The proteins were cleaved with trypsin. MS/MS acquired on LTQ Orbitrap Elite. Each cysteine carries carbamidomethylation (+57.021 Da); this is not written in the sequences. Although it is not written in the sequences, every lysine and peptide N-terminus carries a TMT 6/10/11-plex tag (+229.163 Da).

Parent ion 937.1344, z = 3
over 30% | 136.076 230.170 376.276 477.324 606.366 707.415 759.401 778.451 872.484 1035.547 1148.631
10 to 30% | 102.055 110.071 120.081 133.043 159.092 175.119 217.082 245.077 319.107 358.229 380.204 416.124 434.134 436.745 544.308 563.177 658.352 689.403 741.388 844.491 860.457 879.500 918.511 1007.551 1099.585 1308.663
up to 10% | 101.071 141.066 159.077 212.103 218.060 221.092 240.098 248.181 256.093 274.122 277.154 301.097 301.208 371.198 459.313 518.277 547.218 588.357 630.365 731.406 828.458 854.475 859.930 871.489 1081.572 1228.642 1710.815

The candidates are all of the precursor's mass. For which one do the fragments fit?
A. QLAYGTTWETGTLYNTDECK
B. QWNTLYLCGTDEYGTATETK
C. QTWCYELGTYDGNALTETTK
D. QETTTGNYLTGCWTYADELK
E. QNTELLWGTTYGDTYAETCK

Selected: B, QWNTLYLCGTDEYGTATETK. For the b and y ions, the match counts are 2 for A, 16 for B, 4 for C, 2 for D and 2 for E.

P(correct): 99%
What each peak is: 376.276 y1+ | 477.324 y2+ | 606.366 y3+ | 707.415 y4+ | 778.451 y5+ | 879.500 y6+ | 1099.585 y8+ | 358.229 b1+ | 544.308 b2+ | 658.352 b3+ | 759.401 b4+ | 872.484 b5+ | 1035.547 b6+ | 1148.631 b7+ | 1308.663 b8+ | 1710.815 b12+ | 459.313 y2-H2O+ | 588.357 y3-H2O+ | 689.403 y4-H2O+ | 918.511 y7-H2O+ | 1081.572 y8-H2O+ | 741.388 b4-H2O+ | 854.475 b5-H2O+ | 731.406 a4+ | 844.491 a5+ | 1007.551 a6+ | 141.066 int GT-H2O | 159.077 int GT | 217.082 int TD | 218.060 int CG | 221.092 int YG | 245.077 int DE | 274.122 int LC | 277.154 int LY | 301.097 int CGT-H2O | 319.107 int CGT | 434.134 int CGTD | 101.071 immonium Q | 102.055 immonium E | 133.043 immonium C(cam) | 136.076 immonium Y | 159.092 immonium W | 230.170 whole tag